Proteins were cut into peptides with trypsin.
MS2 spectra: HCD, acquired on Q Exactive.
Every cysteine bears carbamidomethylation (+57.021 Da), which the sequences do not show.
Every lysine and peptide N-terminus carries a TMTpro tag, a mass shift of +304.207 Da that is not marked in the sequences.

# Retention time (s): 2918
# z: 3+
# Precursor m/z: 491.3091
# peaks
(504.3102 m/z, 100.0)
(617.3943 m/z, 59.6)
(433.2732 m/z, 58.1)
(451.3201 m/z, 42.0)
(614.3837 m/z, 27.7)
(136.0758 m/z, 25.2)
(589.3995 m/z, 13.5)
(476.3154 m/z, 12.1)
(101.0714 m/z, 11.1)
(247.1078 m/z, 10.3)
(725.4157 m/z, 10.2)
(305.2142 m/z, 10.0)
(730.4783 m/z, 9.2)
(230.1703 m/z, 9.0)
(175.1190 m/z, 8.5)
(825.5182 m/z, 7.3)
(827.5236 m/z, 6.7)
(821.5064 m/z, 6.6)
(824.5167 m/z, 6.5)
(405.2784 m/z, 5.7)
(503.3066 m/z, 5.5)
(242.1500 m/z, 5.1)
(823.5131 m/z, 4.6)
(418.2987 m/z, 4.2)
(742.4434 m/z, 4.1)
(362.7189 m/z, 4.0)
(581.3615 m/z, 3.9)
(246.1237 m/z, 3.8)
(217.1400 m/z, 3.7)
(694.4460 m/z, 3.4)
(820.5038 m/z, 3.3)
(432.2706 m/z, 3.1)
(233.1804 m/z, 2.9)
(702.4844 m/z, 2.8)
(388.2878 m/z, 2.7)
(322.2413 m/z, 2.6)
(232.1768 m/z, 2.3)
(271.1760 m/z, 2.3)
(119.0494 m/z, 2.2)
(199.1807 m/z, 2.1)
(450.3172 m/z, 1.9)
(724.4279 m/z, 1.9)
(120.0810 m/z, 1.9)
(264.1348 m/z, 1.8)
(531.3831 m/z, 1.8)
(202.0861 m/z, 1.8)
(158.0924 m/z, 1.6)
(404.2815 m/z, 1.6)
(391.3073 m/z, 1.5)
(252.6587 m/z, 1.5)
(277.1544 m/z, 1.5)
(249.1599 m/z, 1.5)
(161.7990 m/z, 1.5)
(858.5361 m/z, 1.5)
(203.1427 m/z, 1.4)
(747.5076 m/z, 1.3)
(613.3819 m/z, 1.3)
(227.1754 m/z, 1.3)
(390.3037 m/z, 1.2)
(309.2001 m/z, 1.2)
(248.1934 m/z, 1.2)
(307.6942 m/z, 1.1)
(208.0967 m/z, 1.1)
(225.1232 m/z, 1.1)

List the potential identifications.
QALLQYK
Confidence: firm

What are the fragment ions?
101.07 immonium Q
136.08 immonium Y
199.18 int LL-CO
227.18 int LL
242.15 int LQ
305.21 intact tag
307.69 y2++
405.28 a1
433.27 b1
451.32 y1
476.32 a2
504.31 b2
589.40 a3
614.38 y2
617.39 b3
702.48 a4
724.43 y3-H2O
725.42 y3-NH3
730.48 b4
742.44 y3
858.54 b5